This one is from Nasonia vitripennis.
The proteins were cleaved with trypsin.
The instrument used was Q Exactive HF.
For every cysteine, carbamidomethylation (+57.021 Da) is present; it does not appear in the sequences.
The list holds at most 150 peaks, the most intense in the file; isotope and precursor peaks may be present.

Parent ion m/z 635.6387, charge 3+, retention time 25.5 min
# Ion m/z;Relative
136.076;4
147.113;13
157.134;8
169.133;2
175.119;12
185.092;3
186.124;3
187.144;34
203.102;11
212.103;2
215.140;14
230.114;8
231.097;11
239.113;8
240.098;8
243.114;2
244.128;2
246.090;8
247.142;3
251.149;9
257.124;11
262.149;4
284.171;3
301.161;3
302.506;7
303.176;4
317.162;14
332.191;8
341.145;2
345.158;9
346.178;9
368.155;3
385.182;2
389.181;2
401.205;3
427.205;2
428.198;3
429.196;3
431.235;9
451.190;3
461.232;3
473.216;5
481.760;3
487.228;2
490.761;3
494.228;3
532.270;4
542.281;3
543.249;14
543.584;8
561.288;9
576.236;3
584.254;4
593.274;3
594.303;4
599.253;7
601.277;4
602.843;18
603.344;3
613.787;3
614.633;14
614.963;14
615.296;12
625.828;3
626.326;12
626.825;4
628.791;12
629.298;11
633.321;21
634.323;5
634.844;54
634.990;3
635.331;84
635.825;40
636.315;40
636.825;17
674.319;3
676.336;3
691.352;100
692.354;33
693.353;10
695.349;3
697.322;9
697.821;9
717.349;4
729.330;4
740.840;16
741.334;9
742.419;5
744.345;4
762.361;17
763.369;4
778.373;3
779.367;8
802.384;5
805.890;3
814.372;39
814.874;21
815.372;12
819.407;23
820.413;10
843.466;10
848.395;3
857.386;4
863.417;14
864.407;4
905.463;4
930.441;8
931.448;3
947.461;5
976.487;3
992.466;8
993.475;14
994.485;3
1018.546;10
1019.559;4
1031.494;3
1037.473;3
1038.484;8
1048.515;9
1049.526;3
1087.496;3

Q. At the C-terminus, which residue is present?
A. Arginine (R).

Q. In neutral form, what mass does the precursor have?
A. 1903.894 Da; that is (m/z − 1.00728) times 3.

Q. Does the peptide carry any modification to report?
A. None to report.

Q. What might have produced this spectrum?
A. MGGVQQQQTQQPYQQR [99%]

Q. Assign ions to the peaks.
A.
136.08,imm. Y
175.12,y1
246.09,b3
303.18,y2
317.16,a4
345.16,b4
346.18,y5(2+)
385.18,int QQQ
389.18,int QPY
431.24,y3
473.22,b5
584.25,b6-NH3
594.30,y4
601.28,b6
674.32,y5-NH3
691.35,y5
692.35,y5 13C
693.35,y5 13C2
729.33,b7
802.38,y6-NH3
819.41,y6
820.41,y6 13C
857.39,b8
930.44,y7-NH3
931.45,y7-NH3 13C
947.46,y7
1031.49,y8-NH3
1048.52,y8
1049.53,y8 13C

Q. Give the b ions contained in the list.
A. b3, b4, b5, b6, b7 and b8.

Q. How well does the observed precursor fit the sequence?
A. With a calculated m/z of 635.6392, the error comes to -0.9 ppm.